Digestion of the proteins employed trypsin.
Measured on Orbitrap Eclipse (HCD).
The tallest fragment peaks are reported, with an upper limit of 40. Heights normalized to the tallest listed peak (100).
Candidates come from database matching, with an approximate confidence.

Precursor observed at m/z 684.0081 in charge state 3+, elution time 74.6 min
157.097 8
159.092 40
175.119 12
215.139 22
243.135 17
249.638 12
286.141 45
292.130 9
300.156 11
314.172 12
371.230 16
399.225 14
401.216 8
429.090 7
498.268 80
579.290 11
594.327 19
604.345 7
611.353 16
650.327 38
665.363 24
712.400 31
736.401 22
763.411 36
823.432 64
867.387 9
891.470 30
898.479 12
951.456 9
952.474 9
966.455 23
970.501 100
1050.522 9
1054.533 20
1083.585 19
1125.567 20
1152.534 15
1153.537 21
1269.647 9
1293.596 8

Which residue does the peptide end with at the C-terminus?
Arginine (R).

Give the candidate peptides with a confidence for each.
LVEEHGSDVWWTLPPER
Posterior probability: 98%

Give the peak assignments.
W immonium 159.09, y1 175.12, y4(2+) 249.64, y3 401.22, y4 498.27, y5-17 594.33, y5 611.35, y6 712.40, b8 867.39, y7 898.48, b9 966.46, b10 1152.53, b10 13C 1153.54
Probably co-isolated: VGEIFSAAGAAFTK, 2+, precursor 684.86. Ions: b2 157.10, b3 286.14, b4 399.23, y7 665.36, y8 736.40, y9 823.43, y10 970.50, y11 1083.59, y13 1269.65